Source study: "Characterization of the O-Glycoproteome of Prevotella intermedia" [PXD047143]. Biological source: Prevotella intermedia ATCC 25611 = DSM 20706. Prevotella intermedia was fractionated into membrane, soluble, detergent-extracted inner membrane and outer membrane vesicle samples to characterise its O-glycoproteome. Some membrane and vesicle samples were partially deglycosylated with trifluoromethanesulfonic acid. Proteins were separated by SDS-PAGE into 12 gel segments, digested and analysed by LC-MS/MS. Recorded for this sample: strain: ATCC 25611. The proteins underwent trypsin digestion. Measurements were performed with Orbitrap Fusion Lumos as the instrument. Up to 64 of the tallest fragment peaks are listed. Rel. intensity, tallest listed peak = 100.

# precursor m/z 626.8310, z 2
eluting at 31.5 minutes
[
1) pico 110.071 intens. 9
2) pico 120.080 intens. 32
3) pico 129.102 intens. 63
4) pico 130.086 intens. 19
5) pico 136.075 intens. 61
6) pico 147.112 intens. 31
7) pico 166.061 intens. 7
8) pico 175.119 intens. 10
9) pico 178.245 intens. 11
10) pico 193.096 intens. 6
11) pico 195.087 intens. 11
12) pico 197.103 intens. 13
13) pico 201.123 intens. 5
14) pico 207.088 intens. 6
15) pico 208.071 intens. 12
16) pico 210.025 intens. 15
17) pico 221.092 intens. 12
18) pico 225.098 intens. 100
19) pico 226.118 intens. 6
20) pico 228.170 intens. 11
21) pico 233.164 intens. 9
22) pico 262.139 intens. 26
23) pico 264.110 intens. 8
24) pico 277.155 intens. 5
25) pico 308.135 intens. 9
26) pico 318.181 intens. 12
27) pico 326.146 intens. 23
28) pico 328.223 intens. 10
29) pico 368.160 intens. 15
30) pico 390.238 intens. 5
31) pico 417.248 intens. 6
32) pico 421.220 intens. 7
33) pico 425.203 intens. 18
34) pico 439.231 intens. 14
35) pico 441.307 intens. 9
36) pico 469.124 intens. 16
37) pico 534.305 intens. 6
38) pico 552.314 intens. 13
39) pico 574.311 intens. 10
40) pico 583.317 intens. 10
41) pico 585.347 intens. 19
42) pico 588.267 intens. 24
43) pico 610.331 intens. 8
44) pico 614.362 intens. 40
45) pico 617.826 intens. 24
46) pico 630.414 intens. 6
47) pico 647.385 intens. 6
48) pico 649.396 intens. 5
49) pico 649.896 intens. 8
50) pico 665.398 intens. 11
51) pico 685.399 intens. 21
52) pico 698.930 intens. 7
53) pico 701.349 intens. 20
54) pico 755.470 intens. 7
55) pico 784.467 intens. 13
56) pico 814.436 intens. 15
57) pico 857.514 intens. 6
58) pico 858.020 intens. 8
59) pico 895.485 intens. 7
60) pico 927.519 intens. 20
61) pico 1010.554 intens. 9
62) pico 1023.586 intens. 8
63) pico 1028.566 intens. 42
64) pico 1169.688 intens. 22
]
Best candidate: SHTLIIYYDK
Certainty: confident
Formula: C59H89N13O17
Share of listed intensity explained: 62%
Cleavages seen: 9 of 9
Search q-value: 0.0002
Precursor neutral mass: 1251.647 Da
Peptide ends: one end was not made by the enzyme
Labelled peaks: b2 (225.098), y1-H2O (129.102), imm(Y) (136.075), y8 (1028.566), y1 (147.112), y2 (262.139), y4 (588.267), precursor-H2O²⁺ (617.826), b3 (326.146), y5 (701.349), y7 (927.519), y1-NH3 (130.086), y3 (425.203), y6 (814.436), b4 (439.231), a2 (197.103), b5 (552.314), b6 (665.398), y9-H2O²⁺ (574.311), int. TLI (328.223), y9²⁺ (583.317), b3-H2O (308.135), imm(H) (110.071), y8-H2O (1010.554), int. TLII (441.307), b4-H2O (421.220), b2-H2O (207.088), b5-H2O (534.305), b6-H2O (647.385), int. IY (277.155), int. IIY (390.238)